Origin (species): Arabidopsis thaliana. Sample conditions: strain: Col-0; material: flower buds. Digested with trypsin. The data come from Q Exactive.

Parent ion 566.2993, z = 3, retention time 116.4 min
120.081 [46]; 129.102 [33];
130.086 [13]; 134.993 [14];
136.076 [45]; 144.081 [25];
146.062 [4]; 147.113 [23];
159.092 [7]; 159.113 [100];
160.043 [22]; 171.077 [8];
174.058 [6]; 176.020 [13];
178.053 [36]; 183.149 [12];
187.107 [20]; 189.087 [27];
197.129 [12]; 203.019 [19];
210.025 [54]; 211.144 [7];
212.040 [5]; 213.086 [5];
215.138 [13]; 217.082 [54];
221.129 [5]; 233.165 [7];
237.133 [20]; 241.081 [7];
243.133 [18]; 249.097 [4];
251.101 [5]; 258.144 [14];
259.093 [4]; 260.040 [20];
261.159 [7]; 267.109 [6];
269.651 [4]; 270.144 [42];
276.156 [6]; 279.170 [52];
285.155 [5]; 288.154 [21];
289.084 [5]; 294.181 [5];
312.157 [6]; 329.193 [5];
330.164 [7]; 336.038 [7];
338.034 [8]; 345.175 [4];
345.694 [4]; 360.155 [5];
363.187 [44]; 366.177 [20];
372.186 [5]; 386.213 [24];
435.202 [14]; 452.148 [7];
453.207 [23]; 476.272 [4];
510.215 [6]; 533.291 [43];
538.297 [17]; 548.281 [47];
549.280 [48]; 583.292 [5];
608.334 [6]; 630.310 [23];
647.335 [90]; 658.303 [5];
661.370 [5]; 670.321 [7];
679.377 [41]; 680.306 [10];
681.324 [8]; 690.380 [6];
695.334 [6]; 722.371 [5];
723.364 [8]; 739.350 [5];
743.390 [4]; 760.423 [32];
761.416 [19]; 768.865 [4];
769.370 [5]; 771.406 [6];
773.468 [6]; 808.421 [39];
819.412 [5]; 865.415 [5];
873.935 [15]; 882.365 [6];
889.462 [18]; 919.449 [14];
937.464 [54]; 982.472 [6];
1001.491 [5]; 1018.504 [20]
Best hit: VHESILEEINGLSEK (secure, 99%)
PTMs: none; Formula: C73H121N19O27; Precursor mass error: +4.8 ppm; Intensity explained: 39%; Backbone bonds with an ion: 12 of 14; Order not fixed by the main ion series: V1-H2
Assignments: y1-H2O = 129.102; y1-NH3 = 130.086; y1 = 147.113; b2 = 237.133; y2-H2O = 258.144; y2 = 276.156; int ING = 285.155; int ESI-H2O = 312.157; int ESI = 330.164; y3-H2O = 345.175; y3 = 363.187; b3 = 366.177; int NGLS = 372.186; b4-H2O = 435.202; b4 = 453.207; y4 = 476.272; y5 = 533.291; b5-H2O = 548.281; y6-NH3 = 630.310; y6 = 647.335; b6-H2O = 661.370; b6 = 679.377; y13-NH3 2+ = 722.371; y7-NH3 = 743.390; y7 = 760.423; b7 = 808.421; y8 = 889.462; b8-H2O = 919.449; b8 = 937.464; y9 = 1018.504